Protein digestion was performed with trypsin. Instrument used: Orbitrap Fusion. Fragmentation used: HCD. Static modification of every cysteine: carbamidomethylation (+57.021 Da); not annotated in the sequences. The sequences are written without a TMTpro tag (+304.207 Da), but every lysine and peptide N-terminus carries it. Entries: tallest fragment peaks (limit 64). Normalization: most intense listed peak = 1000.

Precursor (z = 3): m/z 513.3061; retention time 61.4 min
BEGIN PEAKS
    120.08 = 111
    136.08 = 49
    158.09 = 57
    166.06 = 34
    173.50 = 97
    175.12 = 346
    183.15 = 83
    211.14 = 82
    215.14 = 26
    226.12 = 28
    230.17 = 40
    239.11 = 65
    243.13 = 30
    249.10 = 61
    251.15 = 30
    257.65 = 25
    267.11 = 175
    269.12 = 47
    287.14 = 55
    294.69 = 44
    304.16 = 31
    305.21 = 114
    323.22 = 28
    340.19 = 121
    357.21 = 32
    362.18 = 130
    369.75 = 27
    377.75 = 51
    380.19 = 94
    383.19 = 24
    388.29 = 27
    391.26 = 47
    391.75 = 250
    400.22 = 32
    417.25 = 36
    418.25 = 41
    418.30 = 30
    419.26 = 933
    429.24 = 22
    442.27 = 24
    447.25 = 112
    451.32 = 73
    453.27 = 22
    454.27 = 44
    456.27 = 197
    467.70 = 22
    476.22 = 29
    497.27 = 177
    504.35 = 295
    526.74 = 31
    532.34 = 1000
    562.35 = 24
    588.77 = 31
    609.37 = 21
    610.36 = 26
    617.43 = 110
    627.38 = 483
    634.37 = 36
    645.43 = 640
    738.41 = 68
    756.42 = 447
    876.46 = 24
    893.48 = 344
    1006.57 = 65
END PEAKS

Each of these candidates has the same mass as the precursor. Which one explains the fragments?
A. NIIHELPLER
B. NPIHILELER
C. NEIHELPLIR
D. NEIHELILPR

Answer: A
Matches (b and y ions) = 14 for A, 4 for B, 2 for C and 2 for D.

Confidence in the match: very strong
Ion assignments:
| m/z | ion |
|---|---|
| 158.09 | y1-NH3 |
| 175.12 | y1 |
| 183.15 | LP-CO internal |
| 211.14 | LP internal |
| 215.14 | EL-CO internal |
| 239.11 | HE-CO internal |
| 243.13 | EL internal |
| 249.10 | HE-H2O internal |
| 251.15 | IH internal |
| 257.65 | y4++ |
| 267.11 | HE internal |
| 287.14 | y2-NH3 |
| 304.16 | y2 |
| 305.21 | intact tag |
| 340.19 | ELP internal |
| 362.18 | IHE-H2O internal |
| 380.19 | IHE internal |
| 391.26 | a1 |
| 391.75 | b4++ |
| 400.22 | y3-NH3 |
| 417.25 | y3 |
| 419.26 | b1 |
| 447.25 | y7++ |
| 453.27 | ELPL internal |
| 456.27 | b5++ |
| 497.27 | y4-NH3 |
| 504.35 | a2 |
| 532.34 | b2 |
| 609.37 | y5-H2O |
| 610.36 | y5-NH3 |
| 617.43 | a3 |
| 627.38 | y5 |
| 645.43 | b3 |
| 738.41 | y6-H2O |
| 756.42 | y6 |
| 876.46 | y7-NH3 |
| 893.48 | y7 |
| 1006.57 | y8 |